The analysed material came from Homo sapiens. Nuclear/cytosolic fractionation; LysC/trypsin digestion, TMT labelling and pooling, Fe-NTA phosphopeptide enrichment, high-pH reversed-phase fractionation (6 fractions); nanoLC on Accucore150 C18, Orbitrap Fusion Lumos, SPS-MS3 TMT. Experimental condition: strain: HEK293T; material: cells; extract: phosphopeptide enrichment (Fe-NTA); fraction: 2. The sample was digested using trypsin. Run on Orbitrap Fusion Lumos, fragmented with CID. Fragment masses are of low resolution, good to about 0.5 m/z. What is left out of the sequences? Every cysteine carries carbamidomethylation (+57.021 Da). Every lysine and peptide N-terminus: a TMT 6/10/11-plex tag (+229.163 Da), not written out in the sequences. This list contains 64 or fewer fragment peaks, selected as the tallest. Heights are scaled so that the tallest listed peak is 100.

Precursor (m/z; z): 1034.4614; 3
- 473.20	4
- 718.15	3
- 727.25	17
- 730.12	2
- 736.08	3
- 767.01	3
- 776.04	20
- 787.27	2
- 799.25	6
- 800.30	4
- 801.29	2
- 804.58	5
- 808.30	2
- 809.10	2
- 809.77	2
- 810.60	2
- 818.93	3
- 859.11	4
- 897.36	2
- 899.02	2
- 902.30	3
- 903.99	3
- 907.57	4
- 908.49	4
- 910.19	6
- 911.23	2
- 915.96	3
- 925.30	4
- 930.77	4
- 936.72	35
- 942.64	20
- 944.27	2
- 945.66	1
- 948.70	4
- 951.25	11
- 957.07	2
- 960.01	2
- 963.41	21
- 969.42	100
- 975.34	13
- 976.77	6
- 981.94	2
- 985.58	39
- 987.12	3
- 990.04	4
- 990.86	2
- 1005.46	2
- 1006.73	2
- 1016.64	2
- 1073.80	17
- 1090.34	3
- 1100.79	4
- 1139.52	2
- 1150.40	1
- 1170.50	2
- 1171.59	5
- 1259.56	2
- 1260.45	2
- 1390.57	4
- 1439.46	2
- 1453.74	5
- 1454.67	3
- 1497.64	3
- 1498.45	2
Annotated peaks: none
Shortlist: unassigned